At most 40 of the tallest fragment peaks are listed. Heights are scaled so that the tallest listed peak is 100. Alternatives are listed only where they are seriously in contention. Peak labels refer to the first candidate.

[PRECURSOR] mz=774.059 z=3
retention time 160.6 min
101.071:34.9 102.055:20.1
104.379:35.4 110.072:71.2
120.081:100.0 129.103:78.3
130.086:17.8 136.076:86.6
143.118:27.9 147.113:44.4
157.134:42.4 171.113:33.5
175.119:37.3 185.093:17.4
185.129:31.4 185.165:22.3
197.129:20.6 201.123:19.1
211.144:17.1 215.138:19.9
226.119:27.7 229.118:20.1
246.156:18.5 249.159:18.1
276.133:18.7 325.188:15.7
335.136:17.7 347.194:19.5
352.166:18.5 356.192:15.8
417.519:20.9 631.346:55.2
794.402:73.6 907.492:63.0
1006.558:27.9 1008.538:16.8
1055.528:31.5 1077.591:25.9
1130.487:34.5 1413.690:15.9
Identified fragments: 136.076 (Imm-Y), 129.103 (y1-H2O), 794.402 (y7), 110.072 (Imm-H), 907.492 (y8), 631.346 (y6), 147.113 (y1), 157.134 (internal LA-CO), 101.071 (Imm-Q), 1130.487 (b11), 171.113 (internal GL), 185.129 (internal LA), 1006.558 (y9), 143.118 (internal GL-CO), 226.119 (b2-H2O), 1077.591 (y10), 102.055 (Imm-E), 347.194 (y3), 130.086 (y1-NH3), 335.136 (internal YGN), 1413.690 (b14), 356.192 (internal GNLA)
Likeliest peptide: DKAHAYSQDGGLAVLYGNLAEK
Estimated confidence: fairly high, 90%
Alternatives: none
Molecular formula: C102H158N28O34
Intensity explained: 65%
Bond coverage: 8 of 21
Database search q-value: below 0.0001
From protein: Dihydroxy-acid dehydratase 1 (ilvD1, Q7WQA2)
Location: 414-435
Residues the ladder does not order: D1-G11, G17-L19, A20-E21

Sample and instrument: The specimen is from Bordetella bronchiseptica. Experimental condition: material: cells; medium: Stainer-Scholte medium. The proteins were cleaved with trypsin. What were the spectra measured on? Q Exactive.